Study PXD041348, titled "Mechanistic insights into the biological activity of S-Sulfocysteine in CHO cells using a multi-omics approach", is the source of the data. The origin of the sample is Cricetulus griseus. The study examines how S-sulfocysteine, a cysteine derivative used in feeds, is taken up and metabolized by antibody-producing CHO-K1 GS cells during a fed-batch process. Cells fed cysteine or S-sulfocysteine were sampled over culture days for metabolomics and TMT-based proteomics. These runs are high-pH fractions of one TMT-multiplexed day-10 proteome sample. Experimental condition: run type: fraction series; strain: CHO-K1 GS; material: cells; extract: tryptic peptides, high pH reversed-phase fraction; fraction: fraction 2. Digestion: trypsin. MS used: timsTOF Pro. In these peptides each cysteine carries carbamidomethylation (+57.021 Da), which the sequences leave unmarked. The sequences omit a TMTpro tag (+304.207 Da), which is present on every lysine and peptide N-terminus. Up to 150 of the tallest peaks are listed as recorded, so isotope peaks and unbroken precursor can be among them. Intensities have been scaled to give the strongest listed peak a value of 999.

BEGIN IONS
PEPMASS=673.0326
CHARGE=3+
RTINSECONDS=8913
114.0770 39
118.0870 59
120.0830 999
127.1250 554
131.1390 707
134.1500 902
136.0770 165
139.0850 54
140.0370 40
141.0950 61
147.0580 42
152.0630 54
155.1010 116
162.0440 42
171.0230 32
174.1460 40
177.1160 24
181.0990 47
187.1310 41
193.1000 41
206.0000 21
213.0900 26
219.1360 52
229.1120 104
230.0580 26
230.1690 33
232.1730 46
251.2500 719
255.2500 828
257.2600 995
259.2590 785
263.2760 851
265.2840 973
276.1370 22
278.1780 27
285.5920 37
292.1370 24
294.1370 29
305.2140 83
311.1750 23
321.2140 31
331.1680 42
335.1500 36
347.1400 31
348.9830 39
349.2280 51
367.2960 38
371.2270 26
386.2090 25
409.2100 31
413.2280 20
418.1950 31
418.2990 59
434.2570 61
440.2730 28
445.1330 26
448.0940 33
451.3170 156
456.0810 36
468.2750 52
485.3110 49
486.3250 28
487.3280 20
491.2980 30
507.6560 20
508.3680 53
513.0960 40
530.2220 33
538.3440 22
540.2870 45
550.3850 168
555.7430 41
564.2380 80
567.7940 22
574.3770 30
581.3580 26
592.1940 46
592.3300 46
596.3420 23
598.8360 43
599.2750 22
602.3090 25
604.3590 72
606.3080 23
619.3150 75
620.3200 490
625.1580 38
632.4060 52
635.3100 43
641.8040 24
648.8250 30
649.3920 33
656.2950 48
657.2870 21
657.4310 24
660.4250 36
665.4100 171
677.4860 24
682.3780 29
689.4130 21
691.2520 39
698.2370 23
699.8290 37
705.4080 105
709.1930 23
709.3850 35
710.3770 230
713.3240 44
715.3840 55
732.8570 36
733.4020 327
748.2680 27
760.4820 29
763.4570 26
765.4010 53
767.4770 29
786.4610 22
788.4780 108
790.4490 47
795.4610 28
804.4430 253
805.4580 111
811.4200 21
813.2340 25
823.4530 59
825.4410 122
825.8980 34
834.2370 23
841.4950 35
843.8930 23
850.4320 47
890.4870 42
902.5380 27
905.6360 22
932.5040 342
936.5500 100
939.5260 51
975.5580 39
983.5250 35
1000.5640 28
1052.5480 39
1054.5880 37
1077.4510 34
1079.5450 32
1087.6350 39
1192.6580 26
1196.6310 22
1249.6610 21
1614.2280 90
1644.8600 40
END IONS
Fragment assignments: 451.32 y1+, 550.39 y2+, 665.41 y3+, 825.44 y4+, 413.23 y4++, 434.26 b1+, 620.32 b3+, 733.40 b4+, 804.44 b5+, 932.50 b6+, 1192.66 b8+, 1196.63 y7-NH3+, 602.31 b3-H2O+, 715.38 b4-H2O+, 592.33 a3+, 705.41 a4+, 120.08 imm(F), 305.21 whole tag, 127.13 reporter, 131.14 reporter, 134.15 reporter
ID: EGEIAQFLCDVK - secure, 99%
Mods: only the fixed ones | Elemental formula: C77[13C]14H147N17[15N]4O27S | Intensity explained: 35% | Backbone bonds with an ion: 9 of 11 | From protein: AH receptor-interacting protein (Aip, G3I3Z1) | Protein positions: 82-93 | Taxon: Cricetulus griseus | Neutral mass: 2016.076 Da